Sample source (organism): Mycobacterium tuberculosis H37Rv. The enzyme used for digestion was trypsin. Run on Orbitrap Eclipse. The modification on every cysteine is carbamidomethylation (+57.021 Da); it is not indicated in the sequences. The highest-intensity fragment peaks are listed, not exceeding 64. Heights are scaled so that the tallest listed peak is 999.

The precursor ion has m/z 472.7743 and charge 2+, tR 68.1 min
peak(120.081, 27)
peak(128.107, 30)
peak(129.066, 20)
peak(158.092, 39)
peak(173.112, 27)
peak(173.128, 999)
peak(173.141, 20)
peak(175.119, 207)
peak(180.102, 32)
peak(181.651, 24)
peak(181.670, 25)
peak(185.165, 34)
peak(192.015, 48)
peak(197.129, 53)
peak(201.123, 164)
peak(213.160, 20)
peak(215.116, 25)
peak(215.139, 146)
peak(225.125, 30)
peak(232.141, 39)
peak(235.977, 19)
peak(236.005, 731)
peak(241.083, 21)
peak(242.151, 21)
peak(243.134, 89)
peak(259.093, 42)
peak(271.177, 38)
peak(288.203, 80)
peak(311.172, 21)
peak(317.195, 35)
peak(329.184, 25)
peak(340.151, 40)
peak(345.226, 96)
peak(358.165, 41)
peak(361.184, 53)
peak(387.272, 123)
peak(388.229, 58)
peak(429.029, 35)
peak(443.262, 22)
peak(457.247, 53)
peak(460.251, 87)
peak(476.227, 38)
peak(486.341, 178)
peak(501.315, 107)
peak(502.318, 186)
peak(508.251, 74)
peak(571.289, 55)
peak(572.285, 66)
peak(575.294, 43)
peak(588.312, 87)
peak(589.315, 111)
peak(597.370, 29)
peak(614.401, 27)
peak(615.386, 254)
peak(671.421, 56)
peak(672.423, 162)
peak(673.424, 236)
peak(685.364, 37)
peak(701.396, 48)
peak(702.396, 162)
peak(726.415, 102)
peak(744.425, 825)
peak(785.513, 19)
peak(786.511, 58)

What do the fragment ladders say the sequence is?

Precursor record: m/z 472.7743 | charge 2+ | neutral mass 943.534 Da.

y-ion ladder, read starting at the C-terminus, from H2O plus a proton (19.018):
y1 175.119: +156.101 = R
y2 288.203: +113.084 = L/I
y3 387.272: +99.069 = V
y4 486.341: +99.069 = V
y5 615.386: +129.045 = E
y6 744.425: +129.039 = E
From: last y ion; to: whole peptide (MH+); difference: 200.12 = a gap that may be L/I + S, or T + V (this step gives no order)

Putting the steps together: <gap 200.12>EEVVLR. This is not a full sequence. Mass does not tell L from I, so L stands for either.

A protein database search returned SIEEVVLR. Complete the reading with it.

SI accounts for the 200.12 gap (calc. 200.116).
Total: 943.534 Da calculated, 943.534 Da from the precursor.

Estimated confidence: 0.99
Ion assignments: y1 +R = 175.119, y2 +L = 288.203, y3 +V = 387.272, y4 +V = 486.341, y5 +E = 615.386, y6 +E = 744.425, b2 +SI = 201.123, y1-NH3 = 158.092, y2-NH3 = 271.177, y5-H2O = 597.370, y6-H2O = 726.415, a2 = 173.128, int. VL-CO = 185.165, int. VL = 213.160, int. IE-CO = 215.139, int. IE-H2O = 225.125, int. EE-H2O = 241.083, int. IE = 243.134, int. EE = 259.093